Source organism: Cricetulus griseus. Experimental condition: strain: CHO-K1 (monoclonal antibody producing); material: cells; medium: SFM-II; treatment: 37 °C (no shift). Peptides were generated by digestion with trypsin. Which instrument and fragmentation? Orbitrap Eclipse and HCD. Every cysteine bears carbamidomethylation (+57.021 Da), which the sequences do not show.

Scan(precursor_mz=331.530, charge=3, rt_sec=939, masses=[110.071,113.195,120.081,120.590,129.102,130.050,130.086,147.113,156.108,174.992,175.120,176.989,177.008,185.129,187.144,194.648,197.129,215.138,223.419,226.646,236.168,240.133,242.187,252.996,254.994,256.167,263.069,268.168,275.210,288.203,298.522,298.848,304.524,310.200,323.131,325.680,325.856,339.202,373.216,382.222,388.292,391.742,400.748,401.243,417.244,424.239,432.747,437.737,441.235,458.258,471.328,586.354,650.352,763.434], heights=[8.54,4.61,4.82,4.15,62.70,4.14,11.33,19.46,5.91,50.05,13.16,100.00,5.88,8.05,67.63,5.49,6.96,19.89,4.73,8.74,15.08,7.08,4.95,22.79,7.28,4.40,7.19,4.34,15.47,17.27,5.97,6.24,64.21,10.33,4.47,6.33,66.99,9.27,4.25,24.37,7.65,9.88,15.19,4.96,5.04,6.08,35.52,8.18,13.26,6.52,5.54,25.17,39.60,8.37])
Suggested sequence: KTLDM[Oxidation]IKK (confident, 99%)
Theoretical neutral mass: 991.5736 Da
Matched intensity: 45%
From protein: Endoplasmin (Hsp90b1, G3HQM6)
Protein's organism: Cricetulus griseus
Order taken from the database: none
Peaks accounted for: y1 +K = 147.113 | y2 +K = 275.210 | y3 +I = 388.292 | y3(2+) = 194.648 | y4(2+) +M[Oxidation] = 268.168 | y5 +D = 650.352 | y5(2+) = 325.680 | y6 +L = 763.434 | y6(2+) = 382.222 | y7(2+) +T = 432.747 | b4 = 458.258 | y1-H2O = 129.102 | y1-NH3 = 130.086 | y4-CH4SO = 471.328 | y4-CH4SO(2+) = 236.168 | y5-CH4SO = 586.354 | y6-H2O(2+) = 373.216 | y7-CH4SO(2+) = 400.748 | y7-NH3(2+) = 424.239 | b4-NH3 = 441.235 | prec-CH4SO(3+) = 310.200 | prec-NH3(3+) = 325.856